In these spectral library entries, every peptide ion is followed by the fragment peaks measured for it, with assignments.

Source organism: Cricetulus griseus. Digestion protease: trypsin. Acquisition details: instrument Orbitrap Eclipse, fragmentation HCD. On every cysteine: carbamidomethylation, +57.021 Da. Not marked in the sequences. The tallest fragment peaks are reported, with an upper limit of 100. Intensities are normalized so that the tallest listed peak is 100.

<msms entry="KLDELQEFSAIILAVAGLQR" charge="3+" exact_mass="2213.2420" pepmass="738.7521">
<mass_to_charge>1388.712 1387.738 1274.663 1161.576 1143.569 1072.509 1038.522 1033.396 1022.970 1022.478 979.457 976.481 940.603 921.529 920.549 914.938 914.428 857.427 856.434 847.414 827.514 756.376 750.923 732.689 727.396 715.419 714.426 694.373 643.388 638.337 637.833 628.344 623.848 599.342 589.301 581.293 572.286 544.319 536.767 502.269 474.280 473.283 416.262 374.175 343.736 258.091 245.186 245.129 233.163 229.119 227.174 217.136 201.123 199.179 175.121 171.113 159.091</mass_to_charge>
<I>13.3 20.0 60.2 57.4 7.9 9.1 11.0 11.0 35.6 23.9 11.2 6.8 28.2 12.2 10.7 12.0 7.1 22.9 11.4 8.5 66.7 8.9 7.4 7.5 8.3 29.5 100.0 21.4 66.2 23.3 22.6 10.4 7.6 8.1 9.0 14.0 28.0 60.6 13.6 12.0 12.0 82.1 14.7 14.3 6.2 12.2 7.7 8.4 6.2 6.8 8.0 7.4 10.2 13.4 13.6 10.5 9.8</I>
<ion>"" "b12" "b11" "b10" "b10-H2O" "" "" "" "" "" "" "" "y9" "" "" "" "" "" "b7" "" "y8" "" "b13^2" "" "b6" "" "y7" "b12^2" "y6" "b11^2 iso1" "b11^2" "" "" "b5" "" "b10^2" "b10-H2O^2" "y5" "b9-H2O^2" "" "" "y4" "y3" "" "" "" "" "" "" "internal LD" "internal II" "" "internal LD-CO" "internal II-CO" "y1" "internal AV" ""</ion>
</msms>
Reliability: 99%